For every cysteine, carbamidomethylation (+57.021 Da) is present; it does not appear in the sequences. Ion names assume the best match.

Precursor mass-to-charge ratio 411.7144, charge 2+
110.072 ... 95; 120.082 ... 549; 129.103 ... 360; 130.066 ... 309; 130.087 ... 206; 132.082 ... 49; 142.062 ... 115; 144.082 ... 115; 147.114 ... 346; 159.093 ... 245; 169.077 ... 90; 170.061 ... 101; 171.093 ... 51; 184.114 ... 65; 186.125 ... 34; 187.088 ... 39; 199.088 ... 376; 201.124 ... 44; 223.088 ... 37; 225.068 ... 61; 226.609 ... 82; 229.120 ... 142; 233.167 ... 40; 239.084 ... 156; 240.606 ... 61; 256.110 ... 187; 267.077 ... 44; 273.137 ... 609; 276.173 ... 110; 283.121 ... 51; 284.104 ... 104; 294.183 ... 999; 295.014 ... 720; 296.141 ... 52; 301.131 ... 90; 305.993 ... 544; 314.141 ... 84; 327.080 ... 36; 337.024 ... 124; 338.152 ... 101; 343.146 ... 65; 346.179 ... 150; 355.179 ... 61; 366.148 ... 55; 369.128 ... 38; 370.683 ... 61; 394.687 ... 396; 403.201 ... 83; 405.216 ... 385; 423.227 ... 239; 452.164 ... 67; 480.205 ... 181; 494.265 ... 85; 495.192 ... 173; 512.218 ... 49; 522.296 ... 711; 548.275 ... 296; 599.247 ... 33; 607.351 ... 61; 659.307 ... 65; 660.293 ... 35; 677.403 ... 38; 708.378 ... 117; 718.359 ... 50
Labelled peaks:
y1 147.114
y2 294.183
y3 423.227
y4 522.296
y5 708.378
b2 301.131
y1-H2O 129.103
y1-NH3 130.087
y2-H2O 276.173
y3-H2O 405.216
y5-NH3++ 346.179
b2-H2O 283.121
b2-NH3 284.104
b4-NH3 512.218
a2 273.137
p-NH3++ 403.201
int VE-CO 201.124
int VE 229.120
imm. F 120.082
imm. W 159.093
Matches: {"NWVEFK": "99%"}
Chemical formula: C40H55N9O10
Calculated mass: 821.4072 Da
Explained intensity: 50%
Bonds covered: 5 of 5
Source protein: Activity-regulated cytoskeleton-associated protein (ARC, Q7LC44)
Position in protein: 263-268
Measured neutral mass: 821.414 Da

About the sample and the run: Taxonomy: Homo sapiens. Proteolysis was carried out with trypsin. Ion dissociation was performed by HCD.